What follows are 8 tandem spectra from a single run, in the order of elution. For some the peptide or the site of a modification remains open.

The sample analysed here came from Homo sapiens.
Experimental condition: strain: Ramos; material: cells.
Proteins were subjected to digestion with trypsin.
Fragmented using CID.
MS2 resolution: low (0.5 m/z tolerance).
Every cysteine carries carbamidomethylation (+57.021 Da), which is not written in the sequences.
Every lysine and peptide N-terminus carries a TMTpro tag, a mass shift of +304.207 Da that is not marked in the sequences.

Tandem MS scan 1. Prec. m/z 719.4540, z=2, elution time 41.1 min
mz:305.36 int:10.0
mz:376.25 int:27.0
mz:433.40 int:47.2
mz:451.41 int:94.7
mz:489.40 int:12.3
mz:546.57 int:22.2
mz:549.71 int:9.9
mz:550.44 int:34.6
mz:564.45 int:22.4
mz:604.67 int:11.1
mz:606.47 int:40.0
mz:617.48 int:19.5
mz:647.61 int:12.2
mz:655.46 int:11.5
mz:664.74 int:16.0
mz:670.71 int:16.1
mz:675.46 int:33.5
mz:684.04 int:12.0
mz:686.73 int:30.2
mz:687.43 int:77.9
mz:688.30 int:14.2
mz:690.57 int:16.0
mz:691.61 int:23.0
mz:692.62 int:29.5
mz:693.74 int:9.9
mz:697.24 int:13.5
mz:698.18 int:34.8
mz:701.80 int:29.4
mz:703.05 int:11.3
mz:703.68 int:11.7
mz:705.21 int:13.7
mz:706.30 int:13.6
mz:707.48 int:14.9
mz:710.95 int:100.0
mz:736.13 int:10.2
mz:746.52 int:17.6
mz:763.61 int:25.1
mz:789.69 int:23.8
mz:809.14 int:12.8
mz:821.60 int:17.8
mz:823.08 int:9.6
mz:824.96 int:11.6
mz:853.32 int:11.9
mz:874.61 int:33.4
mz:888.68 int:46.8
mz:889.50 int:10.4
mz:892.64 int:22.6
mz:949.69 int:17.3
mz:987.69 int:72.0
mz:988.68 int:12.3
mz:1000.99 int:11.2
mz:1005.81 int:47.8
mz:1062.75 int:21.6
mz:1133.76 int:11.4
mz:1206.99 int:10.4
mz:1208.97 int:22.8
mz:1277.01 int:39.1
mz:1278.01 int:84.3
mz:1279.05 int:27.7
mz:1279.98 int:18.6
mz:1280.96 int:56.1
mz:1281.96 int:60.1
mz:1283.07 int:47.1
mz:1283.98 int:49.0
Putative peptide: ALQEQLK
Estimated confidence: 0.75
Also possible: QLAEQIK (confidence 0.05)
Another sequence also explains some of the peaks.
Peak assignments (first sequence): b1+ = 376.25; y1-H2O+ = 433.40; y1+ = 451.41; b2+ = 489.40; y2-H2O+ = 546.57; y2+ = 564.45; b3+ = 617.48; y3+ = 692.62; y3+ M+1 = 693.74; b4+ = 746.52; y4+ = 821.60; b5+ = 874.61; y5+ = 949.69; b6+ = 987.69; b6+ M+1 = 988.68; y6+ = 1062.75

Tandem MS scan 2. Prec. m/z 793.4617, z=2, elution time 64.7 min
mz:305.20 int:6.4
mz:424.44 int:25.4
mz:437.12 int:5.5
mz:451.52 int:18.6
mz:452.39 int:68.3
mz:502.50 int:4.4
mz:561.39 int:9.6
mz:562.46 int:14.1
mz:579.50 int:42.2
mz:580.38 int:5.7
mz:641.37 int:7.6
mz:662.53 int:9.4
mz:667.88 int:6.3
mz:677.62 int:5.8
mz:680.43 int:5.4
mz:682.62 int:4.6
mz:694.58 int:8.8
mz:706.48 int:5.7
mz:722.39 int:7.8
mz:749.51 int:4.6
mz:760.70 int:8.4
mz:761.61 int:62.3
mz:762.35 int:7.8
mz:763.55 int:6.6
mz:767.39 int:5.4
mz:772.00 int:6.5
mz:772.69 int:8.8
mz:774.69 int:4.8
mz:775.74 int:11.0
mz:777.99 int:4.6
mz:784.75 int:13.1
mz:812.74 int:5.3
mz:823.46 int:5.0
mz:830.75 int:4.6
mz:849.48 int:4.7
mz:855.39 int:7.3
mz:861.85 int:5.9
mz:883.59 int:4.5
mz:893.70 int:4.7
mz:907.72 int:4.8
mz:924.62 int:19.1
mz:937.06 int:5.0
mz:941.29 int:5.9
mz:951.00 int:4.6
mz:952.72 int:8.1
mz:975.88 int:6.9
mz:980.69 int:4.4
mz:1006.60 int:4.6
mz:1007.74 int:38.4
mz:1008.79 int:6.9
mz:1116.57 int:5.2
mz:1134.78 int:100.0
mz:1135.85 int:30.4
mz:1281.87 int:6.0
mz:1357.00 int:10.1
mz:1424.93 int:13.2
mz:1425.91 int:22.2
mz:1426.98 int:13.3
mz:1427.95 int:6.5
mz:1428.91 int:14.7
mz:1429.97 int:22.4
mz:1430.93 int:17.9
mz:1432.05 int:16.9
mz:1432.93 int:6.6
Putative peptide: FPLTEDQK
Estimated confidence: 0.99
Peak assignments: a1+ = 424.44; y1+ = 451.52; b1+ = 452.39; y2-NH3+ = 562.46; y2+ = 579.50; y2+ M+1 = 580.38; b3+ = 662.53; y3+ = 694.58; b4+ = 763.55; precursor-H2O++ = 784.75; y5+ = 924.62; b6+ = 1007.74; b6+ M+1 = 1008.79; y7+ = 1134.78; y7+ M+1 = 1135.85

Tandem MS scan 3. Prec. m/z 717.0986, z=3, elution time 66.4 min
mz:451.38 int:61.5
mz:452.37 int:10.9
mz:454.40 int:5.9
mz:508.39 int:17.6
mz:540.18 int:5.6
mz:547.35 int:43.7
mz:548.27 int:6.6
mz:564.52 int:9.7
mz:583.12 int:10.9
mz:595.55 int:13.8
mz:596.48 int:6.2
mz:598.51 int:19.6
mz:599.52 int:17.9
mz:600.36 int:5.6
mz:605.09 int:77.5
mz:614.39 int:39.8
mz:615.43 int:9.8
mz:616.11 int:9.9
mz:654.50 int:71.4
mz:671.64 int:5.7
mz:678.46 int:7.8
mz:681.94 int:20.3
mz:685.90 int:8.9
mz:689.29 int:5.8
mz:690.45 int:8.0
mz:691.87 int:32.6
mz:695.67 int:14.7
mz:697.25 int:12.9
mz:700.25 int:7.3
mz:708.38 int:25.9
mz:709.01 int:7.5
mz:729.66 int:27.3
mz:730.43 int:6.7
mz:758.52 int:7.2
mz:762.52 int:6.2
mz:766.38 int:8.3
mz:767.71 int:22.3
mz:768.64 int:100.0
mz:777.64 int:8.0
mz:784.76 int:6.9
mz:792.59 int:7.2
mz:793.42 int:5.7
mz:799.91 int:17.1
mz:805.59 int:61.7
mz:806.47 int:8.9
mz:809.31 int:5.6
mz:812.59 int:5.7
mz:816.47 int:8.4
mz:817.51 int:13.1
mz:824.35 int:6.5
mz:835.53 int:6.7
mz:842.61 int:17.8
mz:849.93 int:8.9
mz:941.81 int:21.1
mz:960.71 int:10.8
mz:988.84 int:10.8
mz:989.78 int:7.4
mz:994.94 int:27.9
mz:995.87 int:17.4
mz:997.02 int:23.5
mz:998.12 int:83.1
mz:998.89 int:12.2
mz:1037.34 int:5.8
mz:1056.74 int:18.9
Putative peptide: KLGADDVIDYK
Estimated confidence: 0.99
Peak assignments: y1+ = 451.38; y1+ M+1 = 452.37; b3++ = 454.40; b5++ = 547.35; b6++ = 605.09; y2+ = 614.39; y2+ M+1 = 615.43; b7++ = 654.50; y3+ = 729.66; b9++ = 768.64; y4+ = 842.61; y5+ = 941.81; b4-H2O+ = 960.71; y6+ = 1056.74

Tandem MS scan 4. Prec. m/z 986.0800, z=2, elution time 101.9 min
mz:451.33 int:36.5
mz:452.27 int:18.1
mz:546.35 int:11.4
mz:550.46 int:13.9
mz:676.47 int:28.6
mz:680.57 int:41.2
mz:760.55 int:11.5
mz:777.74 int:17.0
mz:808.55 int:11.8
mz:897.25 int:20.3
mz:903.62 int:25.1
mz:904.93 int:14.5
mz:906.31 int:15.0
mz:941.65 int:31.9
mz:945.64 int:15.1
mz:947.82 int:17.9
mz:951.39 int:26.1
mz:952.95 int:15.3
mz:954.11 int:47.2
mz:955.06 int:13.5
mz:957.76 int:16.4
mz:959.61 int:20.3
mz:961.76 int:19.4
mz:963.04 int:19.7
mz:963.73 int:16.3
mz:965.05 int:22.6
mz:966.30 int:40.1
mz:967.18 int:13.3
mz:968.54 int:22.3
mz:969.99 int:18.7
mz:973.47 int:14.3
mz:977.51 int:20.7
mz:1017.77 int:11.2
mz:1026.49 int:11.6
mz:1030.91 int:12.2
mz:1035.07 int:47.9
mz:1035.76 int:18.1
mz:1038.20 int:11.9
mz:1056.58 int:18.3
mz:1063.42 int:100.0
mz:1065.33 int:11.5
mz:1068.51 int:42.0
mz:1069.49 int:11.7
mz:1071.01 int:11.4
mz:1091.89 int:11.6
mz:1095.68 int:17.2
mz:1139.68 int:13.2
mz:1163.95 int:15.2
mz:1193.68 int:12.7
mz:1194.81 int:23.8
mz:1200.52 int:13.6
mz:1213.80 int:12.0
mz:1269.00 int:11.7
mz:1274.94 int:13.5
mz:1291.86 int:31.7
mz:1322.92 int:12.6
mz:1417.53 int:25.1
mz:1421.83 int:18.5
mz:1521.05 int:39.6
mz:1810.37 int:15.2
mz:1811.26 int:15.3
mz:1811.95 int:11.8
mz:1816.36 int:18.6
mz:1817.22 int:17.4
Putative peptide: FLDQSLGEQVVK
Estimated confidence: 0.99
Peak assignments: y1+ = 451.33; y2+ = 550.46; b3+ = 680.57; y11++ or y4-NH3+ = 760.55; y4+ = 777.74; b4+ = 808.55; y6-H2O+ = 945.64; y6+ = 963.73; precursor-H2O++ = 977.51; y8+ = 1163.95; b8+ = 1194.81; y9-NH3+ = 1274.94; y9+ = 1291.86; b9+ = 1322.92; b10+ = 1421.83; b11+ = 1521.05

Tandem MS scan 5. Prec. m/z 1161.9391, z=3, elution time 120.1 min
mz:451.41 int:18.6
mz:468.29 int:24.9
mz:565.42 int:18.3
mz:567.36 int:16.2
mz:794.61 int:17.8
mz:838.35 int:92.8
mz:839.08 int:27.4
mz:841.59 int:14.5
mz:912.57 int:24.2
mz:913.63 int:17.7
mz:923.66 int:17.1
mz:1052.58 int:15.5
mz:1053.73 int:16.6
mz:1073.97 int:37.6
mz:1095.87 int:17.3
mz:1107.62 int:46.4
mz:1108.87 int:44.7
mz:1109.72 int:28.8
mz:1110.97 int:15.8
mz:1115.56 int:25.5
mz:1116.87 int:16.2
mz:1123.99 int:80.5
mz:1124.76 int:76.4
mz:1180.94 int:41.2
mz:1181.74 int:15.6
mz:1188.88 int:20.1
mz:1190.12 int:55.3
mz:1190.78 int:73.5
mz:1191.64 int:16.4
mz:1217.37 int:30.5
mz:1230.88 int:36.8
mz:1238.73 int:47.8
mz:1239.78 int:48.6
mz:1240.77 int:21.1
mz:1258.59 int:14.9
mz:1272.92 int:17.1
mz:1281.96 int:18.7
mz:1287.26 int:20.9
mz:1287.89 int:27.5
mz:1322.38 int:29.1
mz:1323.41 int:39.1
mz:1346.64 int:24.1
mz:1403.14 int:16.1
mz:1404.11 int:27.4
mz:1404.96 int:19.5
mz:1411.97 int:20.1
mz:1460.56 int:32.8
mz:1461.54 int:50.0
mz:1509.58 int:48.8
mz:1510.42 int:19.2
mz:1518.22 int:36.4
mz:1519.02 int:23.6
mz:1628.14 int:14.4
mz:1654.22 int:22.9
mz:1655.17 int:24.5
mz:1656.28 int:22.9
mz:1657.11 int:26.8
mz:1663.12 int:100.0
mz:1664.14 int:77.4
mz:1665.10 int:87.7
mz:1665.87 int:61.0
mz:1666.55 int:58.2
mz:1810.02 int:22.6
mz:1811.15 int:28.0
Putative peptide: YVNLEEADNQTLDSYRNEIAYLNK
Estimated confidence: 0.99
Peak assignments: y1+ = 451.41; b1+ = 468.29; y2+ = 565.42; b2+ = 567.36; b4+ or y10++ = 794.61; b12-H2O++ = 839.08; y4+ = 841.59; y5+ = 912.57; y5+ M+1 = 913.63; b5+ = 923.66; b6+ = 1052.58; y16++ = 1123.99; y17++ = 1180.94; b8+ = 1238.73; b20++ = 1322.38; b21++ = 1404.11; b22++ = 1460.56; b13+ = 1810.02; b13+ M+1 = 1811.15

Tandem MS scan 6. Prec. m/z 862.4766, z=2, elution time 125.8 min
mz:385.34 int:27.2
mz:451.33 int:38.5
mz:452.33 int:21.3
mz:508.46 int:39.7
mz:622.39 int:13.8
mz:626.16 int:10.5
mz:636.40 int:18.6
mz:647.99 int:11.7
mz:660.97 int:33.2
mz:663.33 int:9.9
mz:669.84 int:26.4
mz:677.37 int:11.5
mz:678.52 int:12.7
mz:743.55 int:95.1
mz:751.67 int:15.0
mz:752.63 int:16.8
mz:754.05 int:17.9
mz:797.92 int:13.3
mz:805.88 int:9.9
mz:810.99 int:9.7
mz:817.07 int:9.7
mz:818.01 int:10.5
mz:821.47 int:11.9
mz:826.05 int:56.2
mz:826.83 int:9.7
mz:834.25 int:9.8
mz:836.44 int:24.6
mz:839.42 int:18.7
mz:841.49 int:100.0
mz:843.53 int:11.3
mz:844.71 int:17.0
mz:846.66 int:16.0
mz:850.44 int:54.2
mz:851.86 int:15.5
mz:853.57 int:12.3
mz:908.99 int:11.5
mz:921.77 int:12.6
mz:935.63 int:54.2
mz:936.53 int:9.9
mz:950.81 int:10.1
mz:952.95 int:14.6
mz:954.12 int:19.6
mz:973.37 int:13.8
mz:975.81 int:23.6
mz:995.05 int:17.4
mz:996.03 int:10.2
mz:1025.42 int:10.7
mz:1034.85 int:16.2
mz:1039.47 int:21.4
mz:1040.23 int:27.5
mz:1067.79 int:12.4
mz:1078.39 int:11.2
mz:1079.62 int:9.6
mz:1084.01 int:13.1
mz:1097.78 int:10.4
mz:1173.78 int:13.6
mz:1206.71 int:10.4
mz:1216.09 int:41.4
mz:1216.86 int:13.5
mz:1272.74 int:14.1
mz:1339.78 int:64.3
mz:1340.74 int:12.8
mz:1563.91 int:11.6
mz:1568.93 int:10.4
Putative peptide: FVAEVTCLDPLR
Estimated confidence: 0.98
Peak assignments: y3+ = 385.34; b3+ = 622.39; b4+ = 751.67; b5+ = 850.44; precursor-H2O++ = 853.57; y8+ = 973.37; y10+ = 1173.78; b8-H2O+ = 1206.71; y11+ = 1272.74; b9+ = 1339.78; b9+ M+1 = 1340.74

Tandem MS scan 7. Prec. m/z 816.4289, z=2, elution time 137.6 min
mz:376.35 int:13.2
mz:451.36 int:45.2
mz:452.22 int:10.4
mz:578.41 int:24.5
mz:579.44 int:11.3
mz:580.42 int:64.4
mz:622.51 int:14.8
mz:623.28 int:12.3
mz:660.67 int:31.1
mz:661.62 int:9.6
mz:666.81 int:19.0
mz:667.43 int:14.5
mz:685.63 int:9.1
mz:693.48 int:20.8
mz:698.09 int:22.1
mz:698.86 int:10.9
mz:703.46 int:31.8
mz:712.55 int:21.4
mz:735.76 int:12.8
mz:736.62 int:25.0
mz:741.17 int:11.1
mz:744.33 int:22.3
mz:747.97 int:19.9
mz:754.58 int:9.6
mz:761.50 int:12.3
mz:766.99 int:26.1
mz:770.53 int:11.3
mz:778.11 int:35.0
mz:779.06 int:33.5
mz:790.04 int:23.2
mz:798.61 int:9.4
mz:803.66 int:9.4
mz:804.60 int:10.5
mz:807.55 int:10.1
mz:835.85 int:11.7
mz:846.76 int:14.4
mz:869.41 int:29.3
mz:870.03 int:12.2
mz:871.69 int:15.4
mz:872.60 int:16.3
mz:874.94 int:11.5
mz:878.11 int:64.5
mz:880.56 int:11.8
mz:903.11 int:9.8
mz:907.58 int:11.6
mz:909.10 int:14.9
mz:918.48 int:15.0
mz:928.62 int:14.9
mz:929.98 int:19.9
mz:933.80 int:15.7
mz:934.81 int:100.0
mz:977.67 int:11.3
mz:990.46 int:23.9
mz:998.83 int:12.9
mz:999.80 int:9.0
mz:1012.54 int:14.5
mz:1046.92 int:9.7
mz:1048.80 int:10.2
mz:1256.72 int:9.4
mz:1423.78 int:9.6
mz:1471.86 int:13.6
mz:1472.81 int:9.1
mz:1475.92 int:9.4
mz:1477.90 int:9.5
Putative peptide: AFVEEMFEAVR
Estimated confidence: 0.50
Peak assignments: b1+ = 376.35; b3+ = 622.51; precursor-H2O++ = 807.55; b5+ = 880.56; y10+ = 1256.72

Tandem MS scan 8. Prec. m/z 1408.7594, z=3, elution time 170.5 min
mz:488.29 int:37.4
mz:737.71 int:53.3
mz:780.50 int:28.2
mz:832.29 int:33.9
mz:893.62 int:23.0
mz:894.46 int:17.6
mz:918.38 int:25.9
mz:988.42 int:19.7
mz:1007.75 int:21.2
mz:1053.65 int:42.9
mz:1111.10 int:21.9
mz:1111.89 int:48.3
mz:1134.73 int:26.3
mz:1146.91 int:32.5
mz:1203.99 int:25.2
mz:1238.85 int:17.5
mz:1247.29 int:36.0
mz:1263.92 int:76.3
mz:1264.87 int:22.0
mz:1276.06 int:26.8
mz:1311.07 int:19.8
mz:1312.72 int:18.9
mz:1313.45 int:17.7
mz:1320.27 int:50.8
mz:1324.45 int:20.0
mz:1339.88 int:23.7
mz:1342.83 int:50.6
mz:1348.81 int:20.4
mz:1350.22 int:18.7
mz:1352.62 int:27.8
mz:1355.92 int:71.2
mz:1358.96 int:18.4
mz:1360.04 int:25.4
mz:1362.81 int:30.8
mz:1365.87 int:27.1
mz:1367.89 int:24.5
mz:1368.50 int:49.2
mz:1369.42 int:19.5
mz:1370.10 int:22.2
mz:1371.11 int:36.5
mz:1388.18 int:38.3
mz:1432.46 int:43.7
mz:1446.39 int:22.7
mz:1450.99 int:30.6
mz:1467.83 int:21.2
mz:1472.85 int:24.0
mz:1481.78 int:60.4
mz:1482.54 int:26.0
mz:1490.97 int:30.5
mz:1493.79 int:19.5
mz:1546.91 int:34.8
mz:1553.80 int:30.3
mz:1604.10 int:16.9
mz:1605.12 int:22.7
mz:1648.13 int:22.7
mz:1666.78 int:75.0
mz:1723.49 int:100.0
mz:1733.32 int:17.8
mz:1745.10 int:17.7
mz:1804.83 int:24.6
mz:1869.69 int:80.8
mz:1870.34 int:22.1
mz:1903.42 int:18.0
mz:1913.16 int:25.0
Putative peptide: KPCVLILDDATSALDANSQLQVEQLLYESPER
Estimated confidence: 0.99
Peak assignments: y4+ = 488.29; b1+ = 737.71; y6+ = 780.50; b9++ = 832.29; y7+ = 893.62; b11++ = 918.38; b14++ = 1053.65; y9+ = 1134.73; b16++ = 1146.91; b17++ = 1203.99; b18++ = 1247.29; y10+ = 1263.92; y10+ M+1 = 1264.87; b20-H2O++ = 1358.96; y11+ = 1362.81; b20++ = 1367.89; b22++ = 1481.78; y12+ = 1490.97; y13+ = 1604.10; b25++ = 1666.78; b27++ = 1804.83